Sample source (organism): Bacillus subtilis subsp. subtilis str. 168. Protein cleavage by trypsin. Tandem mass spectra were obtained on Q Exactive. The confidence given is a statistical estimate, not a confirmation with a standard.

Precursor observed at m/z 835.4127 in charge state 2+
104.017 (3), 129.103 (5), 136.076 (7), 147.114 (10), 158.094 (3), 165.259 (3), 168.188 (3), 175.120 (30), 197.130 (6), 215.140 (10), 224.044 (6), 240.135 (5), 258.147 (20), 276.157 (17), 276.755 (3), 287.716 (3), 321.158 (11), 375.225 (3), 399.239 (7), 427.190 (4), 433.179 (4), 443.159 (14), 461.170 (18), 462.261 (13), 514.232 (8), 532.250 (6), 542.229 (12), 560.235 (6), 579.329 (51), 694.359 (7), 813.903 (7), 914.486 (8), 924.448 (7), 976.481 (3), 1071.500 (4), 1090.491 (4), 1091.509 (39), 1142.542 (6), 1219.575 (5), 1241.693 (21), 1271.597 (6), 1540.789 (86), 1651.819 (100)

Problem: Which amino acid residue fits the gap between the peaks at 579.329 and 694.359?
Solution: They sit 115.030 apart, and that matches aspartate (D) (residue mass 115.027).

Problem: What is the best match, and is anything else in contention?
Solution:
  EIREAFTEDQIYR, near certain

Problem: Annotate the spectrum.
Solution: imm. Y at 136.08, y1-NH3 at 158.09, y1 at 175.12, a2 at 215.14, y2-NH3 at 321.16, b3 at 399.24, y4 at 579.33, y5 at 694.36, y7 at 924.45, b8 at 976.48, b9 at 1091.51, y9 at 1142.54, b10 at 1219.58, y10 at 1271.60, y12 at 1540.79

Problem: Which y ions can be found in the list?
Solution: y1, y4, y5, y7, y9, y10 and y12.